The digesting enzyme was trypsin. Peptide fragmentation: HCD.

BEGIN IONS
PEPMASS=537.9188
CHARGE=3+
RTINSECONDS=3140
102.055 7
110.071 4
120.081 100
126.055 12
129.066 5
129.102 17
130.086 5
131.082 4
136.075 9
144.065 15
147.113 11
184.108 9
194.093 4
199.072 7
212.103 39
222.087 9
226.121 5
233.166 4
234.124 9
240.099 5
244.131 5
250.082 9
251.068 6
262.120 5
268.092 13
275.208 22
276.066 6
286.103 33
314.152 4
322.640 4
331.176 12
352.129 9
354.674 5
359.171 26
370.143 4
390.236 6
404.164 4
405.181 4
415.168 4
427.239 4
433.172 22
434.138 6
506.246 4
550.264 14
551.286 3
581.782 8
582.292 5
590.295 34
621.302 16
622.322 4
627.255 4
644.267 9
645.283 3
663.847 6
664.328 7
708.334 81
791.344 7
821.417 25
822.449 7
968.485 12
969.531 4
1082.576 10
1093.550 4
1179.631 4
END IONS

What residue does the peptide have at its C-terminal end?
K (lysine).

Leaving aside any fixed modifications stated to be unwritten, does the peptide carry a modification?
Yes, the peptide bears acetylation on the N-terminus and carbamidomethylation on C10.

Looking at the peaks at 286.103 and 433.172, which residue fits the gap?
For a gap of 147.069, the match is phenylalanine (F), with residue mass 147.068.

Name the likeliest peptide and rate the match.
- [Acetyl]-ENFPNFLSAC[Carbamidomethyl]DKK, high, 99%

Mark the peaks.
imm(E) = 102.055; imm(F) = 120.081; y1-H2O+ = 129.102; y1-NH3+ = 130.086; a1+ = 144.065; y1+ = 147.113; internal PN-CO = 184.108; internal PN = 212.103; internal NF-CO = 234.124; internal DK = 244.131; internal NF = 262.120; b2-H2O+ = 268.092; y2+ = 275.208; internal C[Carbamidomethyl]D = 276.066; b2+ = 286.103; y6++ = 354.674; internal NFP = 359.171; y3+ = 390.236; a3+ = 405.181; b3+ = 433.172; y4+ = 550.264; y10-NH3++ = 581.782; y10++ = 590.295; y5+ = 621.302; b5+ = 644.267; y6+ = 708.334; y7+ = 821.417; y8+ = 968.485

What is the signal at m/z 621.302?
The ion at m/z 621.302 is y5+, corresponding to the last 5 residues (ACDKK), charge 1+.

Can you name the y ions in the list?
y1, y2, y3, y4, y5, y6, y7, y8 and y10.